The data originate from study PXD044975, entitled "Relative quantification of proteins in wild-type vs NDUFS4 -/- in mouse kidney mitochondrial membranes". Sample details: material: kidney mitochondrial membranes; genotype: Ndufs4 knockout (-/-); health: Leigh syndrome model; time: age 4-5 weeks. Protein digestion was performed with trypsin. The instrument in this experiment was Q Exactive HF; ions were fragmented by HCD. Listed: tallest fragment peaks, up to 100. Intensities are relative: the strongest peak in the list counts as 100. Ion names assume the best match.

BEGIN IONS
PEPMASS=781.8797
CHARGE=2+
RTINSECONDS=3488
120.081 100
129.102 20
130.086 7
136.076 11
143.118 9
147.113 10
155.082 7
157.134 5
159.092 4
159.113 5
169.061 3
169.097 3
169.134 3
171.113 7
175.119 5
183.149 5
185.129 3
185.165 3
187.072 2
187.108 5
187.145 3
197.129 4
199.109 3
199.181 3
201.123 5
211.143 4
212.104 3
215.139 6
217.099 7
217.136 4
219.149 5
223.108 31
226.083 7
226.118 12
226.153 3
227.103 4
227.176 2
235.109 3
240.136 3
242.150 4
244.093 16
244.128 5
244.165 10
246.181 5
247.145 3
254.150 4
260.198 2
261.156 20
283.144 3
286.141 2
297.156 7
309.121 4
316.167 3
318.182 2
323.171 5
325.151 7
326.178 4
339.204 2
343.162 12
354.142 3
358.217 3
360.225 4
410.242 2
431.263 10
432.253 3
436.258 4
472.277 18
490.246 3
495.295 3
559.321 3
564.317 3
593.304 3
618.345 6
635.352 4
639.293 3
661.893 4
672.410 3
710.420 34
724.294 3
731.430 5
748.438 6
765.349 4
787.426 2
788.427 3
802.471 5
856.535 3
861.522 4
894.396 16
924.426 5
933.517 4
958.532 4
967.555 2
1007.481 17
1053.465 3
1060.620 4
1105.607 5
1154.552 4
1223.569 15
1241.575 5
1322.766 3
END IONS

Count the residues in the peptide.
The peptide has 15 residues.

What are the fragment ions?
y2 +FG (223.108); b2 +AV (171.113); b6 (593.304); b8 +GD (765.349); b9 +E (894.396); b10 +I (1007.481); b11 +F (1154.552); b12 +S (1241.575); b12-H2O (1223.569); a2 (143.118); internal IGD (286.141); immonium F (120.081)

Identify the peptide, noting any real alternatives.
AVIGDHGDEIFSVFG (0.99)